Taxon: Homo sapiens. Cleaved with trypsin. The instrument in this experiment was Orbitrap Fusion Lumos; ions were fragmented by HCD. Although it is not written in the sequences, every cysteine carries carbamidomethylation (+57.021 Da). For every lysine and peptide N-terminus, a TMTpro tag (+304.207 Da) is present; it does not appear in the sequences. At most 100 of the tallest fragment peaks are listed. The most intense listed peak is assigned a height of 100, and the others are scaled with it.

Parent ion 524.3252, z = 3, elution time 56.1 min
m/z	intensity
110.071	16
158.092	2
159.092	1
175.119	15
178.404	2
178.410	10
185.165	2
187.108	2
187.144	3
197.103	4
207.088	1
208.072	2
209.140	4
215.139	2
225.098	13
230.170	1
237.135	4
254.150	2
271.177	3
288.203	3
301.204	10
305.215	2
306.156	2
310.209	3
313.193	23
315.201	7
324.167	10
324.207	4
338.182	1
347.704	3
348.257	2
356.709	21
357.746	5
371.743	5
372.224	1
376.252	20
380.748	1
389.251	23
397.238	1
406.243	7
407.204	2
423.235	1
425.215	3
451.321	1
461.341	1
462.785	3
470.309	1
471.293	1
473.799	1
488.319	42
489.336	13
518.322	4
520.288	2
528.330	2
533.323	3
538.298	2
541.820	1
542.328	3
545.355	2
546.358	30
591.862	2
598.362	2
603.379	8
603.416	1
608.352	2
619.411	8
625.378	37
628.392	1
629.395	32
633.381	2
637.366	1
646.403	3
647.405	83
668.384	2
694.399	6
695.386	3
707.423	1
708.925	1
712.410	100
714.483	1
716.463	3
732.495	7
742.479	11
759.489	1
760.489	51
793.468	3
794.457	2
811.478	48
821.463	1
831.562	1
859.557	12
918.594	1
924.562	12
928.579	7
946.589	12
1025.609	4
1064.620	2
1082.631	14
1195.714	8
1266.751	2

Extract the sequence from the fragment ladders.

The precursor's neutral mass is 1569.954 Da, given m/z 524.3252 and charge 3+.

The y ladder begins at 19.018 (water plus a proton) and is read from the C-terminus:
y1 175.119: +156.101 = R
y2 288.203: +113.084 = L/I
y3 389.251: +101.048 = T
y4 488.319: +99.068 = V
y5 625.378: +137.059 = H
y6 712.410: +87.032 = S
y7 811.478: +99.068 = V
y8 924.562: +113.084 = L/I
y9 1025.609: +101.047 = T
y10 1082.631: +57.022 = G
y11 1195.714: +113.083 = L/I
Interval from the last y ion to the full peptide (MH+): 375.25 = A with the terminal +304.21

b series, read from the N-terminus, starting from a proton (1.007):
b1 376.252: +375.245 = A with the terminal +304.21
b2 489.336: +113.084 = L/I
b3 546.358: +57.022 = G
b4 647.405: +101.047 = T
b5 760.489: +113.084 = L/I
b6 859.557: +99.068 = V
b7 946.589: +87.032 = S

The match is the peptide ALGTLVSHVTLR. Its calculated mass is 1569.953 Da. The mass differences alone cannot distinguish L from I.

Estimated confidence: 99%
Fragment annotation:
| m/z | ion |
|---|---|
| 175.119 | y_1 +R |
| 288.203 | y_2 +L |
| 389.251 | y_3 +T |
| 488.319 | y_4 +V |
| 625.378 | y_5 +H |
| 313.193 | y_5++ |
| 712.410 | y_6 +S |
| 356.709 | y_6++ |
| 811.478 | y_7 +V |
| 406.243 | y_7++ |
| 924.562 | y_8 +L |
| 462.785 | y_8++ |
| 1025.609 | y_9 +T |
| 1082.631 | y_10 +G |
| 541.820 | y_10++ |
| 1195.714 | y_11 +L |
| 598.362 | y_11++ |
| 376.252 | b_1 +A |
| 489.336 | b_2 +L |
| 546.358 | b_3 +G |
| 647.405 | b_4 +T |
| 760.489 | b_5 +L |
| 859.557 | b_6 +V |
| 946.589 | b_7 +S |
| 542.328 | b_8++ +H |
| 591.862 | b_9++ +V |
| 158.092 | y_1-NH3 |
| 271.177 | y_2-NH3 |
| 372.224 | y_3-NH3 |
| 470.309 | y_4-H2O |
| 471.293 | y_4-NH3 |
| 608.352 | y_5-NH3 |
| 694.399 | y_6-H2O |
| 695.386 | y_6-NH3 |
| 347.704 | y_6-H2O++ |
| 793.468 | y_7-H2O |
| 794.457 | y_7-NH3 |
| 397.238 | y_7-H2O++ |
| 1064.620 | y_10-H2O |
| 629.395 | b_4-H2O |
| 742.479 | b_5-H2O |
| 928.579 | b_7-H2O |
| 533.323 | b_8-H2O++ |
| 633.381 | b_10-H2O++ |
| 348.257 | a_1 |
| 461.341 | a_2 |
| 619.411 | a_4 |
| 732.495 | a_5 |
| 831.562 | a_6 |
| 918.594 | a_7 |
| 518.322 | precursor-H2O+++ |
| 187.108 | VS internal |
| 187.144 | TL-CO internal |
| 197.103 | SH-CO internal |
| 207.088 | SH-H2O internal |
| 209.140 | HV-CO internal |
| 215.139 | TL internal |
| 225.098 | SH internal |
| 237.135 | HV internal |
| 306.156 | VSH-H2O internal |
| 324.167 | VSH internal |
| 338.182 | HVT internal |
| 423.235 | VSHV internal |
| 425.215 | SHVT internal |
| 110.071 | H immonium |
| 305.215 | intact tag |